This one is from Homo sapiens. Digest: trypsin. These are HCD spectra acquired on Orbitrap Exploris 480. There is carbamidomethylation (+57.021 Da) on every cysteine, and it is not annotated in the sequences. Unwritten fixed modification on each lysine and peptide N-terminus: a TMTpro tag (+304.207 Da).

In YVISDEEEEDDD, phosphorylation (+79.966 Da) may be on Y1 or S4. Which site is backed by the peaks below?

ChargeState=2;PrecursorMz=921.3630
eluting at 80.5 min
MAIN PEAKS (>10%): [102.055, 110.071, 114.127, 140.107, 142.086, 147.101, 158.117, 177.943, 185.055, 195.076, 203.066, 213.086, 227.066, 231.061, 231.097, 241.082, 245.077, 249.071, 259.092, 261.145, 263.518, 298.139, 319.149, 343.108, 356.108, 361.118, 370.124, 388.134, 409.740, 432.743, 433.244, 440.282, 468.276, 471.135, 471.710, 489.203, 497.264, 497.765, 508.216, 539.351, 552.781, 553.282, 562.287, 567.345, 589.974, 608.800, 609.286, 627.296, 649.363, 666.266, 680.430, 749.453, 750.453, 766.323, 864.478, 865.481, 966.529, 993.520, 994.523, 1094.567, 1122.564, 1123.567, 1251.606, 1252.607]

Take b1 at 468.276, b2 at 567.345 and b3 at 680.430: this evidence fits S4 and not Y1. The modification lies on S4, hence YVIS(ph)DEEEEDDD.

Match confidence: confident
Peaks accounted for: 102.055 (imm E), 231.061 (y2-H2O), 249.071 (y2), 370.124 (int EEE-H2O), 388.134 (int EEE), 440.282 (a1), 468.276 (b1), 539.351 (a2), 567.345 (b2), 680.430 (b3), 749.453 (b4-H3PO4), 864.478 (b5-H3PO4), 993.520 (b6-H3PO4), 1122.564 (b7-H3PO4), 1251.606 (b8-H3PO4)